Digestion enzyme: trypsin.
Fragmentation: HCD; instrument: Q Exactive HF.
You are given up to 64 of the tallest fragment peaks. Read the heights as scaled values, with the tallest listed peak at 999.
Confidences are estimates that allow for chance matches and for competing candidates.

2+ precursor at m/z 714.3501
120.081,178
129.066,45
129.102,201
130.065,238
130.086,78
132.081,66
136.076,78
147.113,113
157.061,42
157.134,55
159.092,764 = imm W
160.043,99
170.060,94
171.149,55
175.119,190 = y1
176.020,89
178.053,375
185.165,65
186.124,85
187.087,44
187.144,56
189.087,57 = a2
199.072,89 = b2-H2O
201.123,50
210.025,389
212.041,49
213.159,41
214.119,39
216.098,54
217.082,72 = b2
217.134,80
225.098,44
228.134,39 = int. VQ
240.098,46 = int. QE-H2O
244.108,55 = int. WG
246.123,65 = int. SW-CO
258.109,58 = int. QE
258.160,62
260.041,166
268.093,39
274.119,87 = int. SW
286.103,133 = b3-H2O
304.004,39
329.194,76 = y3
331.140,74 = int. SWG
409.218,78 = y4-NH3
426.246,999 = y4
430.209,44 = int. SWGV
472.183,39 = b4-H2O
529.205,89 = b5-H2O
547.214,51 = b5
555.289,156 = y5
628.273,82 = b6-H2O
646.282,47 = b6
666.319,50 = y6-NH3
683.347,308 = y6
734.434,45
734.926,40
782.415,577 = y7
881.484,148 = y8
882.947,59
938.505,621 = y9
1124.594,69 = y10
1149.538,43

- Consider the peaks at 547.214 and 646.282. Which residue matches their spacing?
  The gap amounts to 99.068; the matching residue is valine (V) at residue mass 99.068.

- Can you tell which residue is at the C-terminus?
  Arginine, written R.

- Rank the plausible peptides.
  N[Deamidated]TSWGVVQEPPGR [0.99]

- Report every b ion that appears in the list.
  b2, b5 and b6.

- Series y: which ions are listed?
  y1, y3, y4, y5, y6, y7, y8, y9 and y10.